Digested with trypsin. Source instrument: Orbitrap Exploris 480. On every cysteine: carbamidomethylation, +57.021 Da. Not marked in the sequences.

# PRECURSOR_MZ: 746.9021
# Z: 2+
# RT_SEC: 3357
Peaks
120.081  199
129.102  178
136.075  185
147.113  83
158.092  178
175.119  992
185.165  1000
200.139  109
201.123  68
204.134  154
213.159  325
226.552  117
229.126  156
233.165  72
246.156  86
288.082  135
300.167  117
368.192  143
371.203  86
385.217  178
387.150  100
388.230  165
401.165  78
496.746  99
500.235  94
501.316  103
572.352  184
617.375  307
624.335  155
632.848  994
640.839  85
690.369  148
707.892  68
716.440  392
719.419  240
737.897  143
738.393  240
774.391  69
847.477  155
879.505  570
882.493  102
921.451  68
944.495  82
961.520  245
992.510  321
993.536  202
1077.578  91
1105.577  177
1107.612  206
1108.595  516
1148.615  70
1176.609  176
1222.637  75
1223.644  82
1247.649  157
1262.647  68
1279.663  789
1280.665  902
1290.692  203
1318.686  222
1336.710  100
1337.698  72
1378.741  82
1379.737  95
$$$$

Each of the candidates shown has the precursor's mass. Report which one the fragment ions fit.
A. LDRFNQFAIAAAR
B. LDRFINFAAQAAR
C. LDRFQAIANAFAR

A; LDRFNQFAIAAAR.

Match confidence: 99%
Fragment assignments:
175.119  y1
246.156  y2
388.230  y4
501.316  y5
572.352  y6
719.419  y7
847.477  y8
961.520  y9
1108.595  y10
632.848  y11++
1379.737  y12
690.369  y12++
385.217  b3
774.391  b6
921.451  b7
992.510  b8
496.746  b8++
1105.577  b9
1176.609  b10
1247.649  b11
624.335  b11++
1318.686  b12
158.092  y1-NH3
229.126  y2-NH3
300.167  y3-NH3
371.203  y4-NH3
944.495  y9-NH3
368.192  b3-NH3
201.123  a2
1077.578  a9
1148.615  a10
1290.692  a12
737.897  parent-H2O++
738.393  parent-NH3++
120.081  immonium F